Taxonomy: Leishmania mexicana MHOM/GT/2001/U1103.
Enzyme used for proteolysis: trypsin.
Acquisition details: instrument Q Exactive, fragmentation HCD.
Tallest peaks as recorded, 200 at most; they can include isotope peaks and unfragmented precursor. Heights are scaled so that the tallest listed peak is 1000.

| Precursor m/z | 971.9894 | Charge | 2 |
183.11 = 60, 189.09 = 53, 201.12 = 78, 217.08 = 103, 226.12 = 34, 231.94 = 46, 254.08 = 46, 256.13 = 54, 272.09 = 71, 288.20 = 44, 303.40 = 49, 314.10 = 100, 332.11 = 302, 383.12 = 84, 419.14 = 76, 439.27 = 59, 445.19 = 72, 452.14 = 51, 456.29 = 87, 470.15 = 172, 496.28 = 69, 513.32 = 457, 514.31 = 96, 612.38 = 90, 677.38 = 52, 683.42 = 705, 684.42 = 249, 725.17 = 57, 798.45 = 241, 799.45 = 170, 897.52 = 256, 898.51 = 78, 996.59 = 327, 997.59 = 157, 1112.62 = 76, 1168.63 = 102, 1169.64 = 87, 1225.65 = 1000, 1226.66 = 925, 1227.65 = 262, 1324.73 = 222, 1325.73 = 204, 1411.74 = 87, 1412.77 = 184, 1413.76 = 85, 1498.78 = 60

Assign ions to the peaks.
288.20 y2 +LR, 456.29 y4 +PA, 513.32 y5 +G, 612.38 y6 +V, 683.42 y7 +A, 798.45 y8 +D, 897.52 y9 +V, 996.59 y10 +V, 1168.63 y12 +GD, 1225.65 y13 +G, 1324.73 y14 +V, 1411.74 y15 +S, 1498.78 y16 +S, 201.12 b2 +IS, 445.19 b4 +ED, 439.27 y4-17, 496.28 y5-17, 183.11 b2-18, 189.09 internal-SE-28, 217.08 internal-SE, 226.12 internal-GPA, 314.10 internal-SED-18, 332.11 internal-SED, 419.14 internal-SEDS, 684.42 y7 M+1, 799.45 y8 M+1, 898.51 y9 M+1, 997.59 y10 M+1, 1169.64 y12 M+1, 1226.66 y13 M+1, 1325.73 y14 M+1

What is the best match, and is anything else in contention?
- ISEDSSVGGDVVDAVGPALR: near certain

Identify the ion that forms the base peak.
Assignment for m/z 1225.65: y13, i.e. the last 13 residues (GGDVVDAVGPALR), charge 1+.